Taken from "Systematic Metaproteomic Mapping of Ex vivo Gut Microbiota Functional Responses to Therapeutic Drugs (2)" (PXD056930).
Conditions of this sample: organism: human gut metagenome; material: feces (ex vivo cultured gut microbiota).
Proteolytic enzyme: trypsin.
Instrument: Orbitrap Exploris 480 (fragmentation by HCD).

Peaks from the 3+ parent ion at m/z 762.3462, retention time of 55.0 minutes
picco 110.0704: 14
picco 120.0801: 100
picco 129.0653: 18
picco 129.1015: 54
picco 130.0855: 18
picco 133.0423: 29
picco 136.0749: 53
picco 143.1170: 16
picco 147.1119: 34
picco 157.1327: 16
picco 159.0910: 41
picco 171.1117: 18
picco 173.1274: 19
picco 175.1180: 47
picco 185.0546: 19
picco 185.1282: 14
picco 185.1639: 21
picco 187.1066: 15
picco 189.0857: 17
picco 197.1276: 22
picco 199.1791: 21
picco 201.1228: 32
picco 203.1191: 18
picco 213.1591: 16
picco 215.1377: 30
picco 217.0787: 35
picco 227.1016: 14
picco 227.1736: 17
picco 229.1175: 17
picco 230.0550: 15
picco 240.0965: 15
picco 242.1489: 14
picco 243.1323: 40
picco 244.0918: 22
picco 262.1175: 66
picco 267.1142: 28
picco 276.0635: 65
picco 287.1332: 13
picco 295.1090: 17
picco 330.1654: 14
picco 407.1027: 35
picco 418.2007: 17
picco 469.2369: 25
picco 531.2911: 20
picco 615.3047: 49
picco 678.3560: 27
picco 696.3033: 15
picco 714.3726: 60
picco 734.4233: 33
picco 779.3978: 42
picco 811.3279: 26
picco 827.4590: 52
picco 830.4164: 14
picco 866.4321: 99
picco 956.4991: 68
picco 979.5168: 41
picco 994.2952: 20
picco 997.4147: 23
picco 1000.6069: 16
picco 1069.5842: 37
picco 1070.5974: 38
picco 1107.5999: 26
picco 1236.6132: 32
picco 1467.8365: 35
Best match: SEIVDTMVNDALWDAC[Carbamidomethyl]GFNK
Reliability: tentative
Other contenders: SELVDTMVNDALWDAC[Carbamidomethyl]GFNK - tentative
Observed mass: 2284.017 Da
Labelled peaks for the leading candidate: imm. F 120.08, y1-H2O 129.10, imm. W 159.09, b2 217.08, y1 147.11, imm. C(cam) 133.04, y7 811.33, y8 997.41, y1-NH3 130.09, a2 189.09, y6 696.30, b3 330.17